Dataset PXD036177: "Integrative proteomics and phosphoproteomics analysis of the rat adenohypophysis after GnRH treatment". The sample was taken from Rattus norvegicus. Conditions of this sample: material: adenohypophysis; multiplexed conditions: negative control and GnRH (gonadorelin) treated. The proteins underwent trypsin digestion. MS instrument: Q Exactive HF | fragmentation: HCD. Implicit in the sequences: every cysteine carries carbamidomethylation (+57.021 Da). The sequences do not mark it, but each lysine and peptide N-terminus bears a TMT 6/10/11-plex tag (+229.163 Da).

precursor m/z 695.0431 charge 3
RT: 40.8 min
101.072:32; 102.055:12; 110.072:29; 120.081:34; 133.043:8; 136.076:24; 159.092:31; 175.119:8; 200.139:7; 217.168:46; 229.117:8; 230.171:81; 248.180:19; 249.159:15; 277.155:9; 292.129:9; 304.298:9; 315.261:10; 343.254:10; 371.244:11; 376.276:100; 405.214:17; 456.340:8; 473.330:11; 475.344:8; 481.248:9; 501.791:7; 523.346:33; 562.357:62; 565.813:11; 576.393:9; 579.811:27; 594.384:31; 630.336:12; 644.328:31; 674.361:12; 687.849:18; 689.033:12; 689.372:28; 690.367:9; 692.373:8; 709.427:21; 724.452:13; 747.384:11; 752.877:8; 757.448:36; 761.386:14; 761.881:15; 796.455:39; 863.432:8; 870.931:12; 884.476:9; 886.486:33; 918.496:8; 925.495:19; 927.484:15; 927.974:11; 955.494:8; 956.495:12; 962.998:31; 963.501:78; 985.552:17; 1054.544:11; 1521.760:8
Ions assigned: 376.276 is y1 +K; 562.357 is y2 +W; 709.427 is y3 +F; 796.455 is y4 +S; 925.495 is y5 +E; 1054.544 is y6 +E; 870.931 is y11(2+); 343.254 is b1 +I; 456.340 is b2 +I; 371.244 is b4(2+) +RE; 579.811 is b7(2+) +CQE; 644.328 is b8(2+) +E; 687.849 is b9(2+) +S; 1521.760 is b10 +F; 761.386 is b10(2+); 724.452 is b4-NH3; 884.476 is b5-NH3; 752.877 is b10-NH3(2+); 315.261 is a1; 689.033 is parent-H2O(3+); 689.372 is parent-NH3(3+); 101.072 is Q immonium; 102.055 is E immonium; 120.081 is F immonium; 133.043 is C(cam) immonium; 159.092 is W immonium; 230.171 is tag ion; 761.881 is b10(2+) M+1
Best candidate: IIRECQEESFWK (confidence 0.99)
Elemental formula: C88[13C]8H149N21[15N]2O26S
Precursor mass error: +4.8 ppm
Intensity explained: 52%
Bonds covered: 9 of 11
Observed mass: 2082.107 Da
Residues the ladder does not order: R3-E4, C5-Q6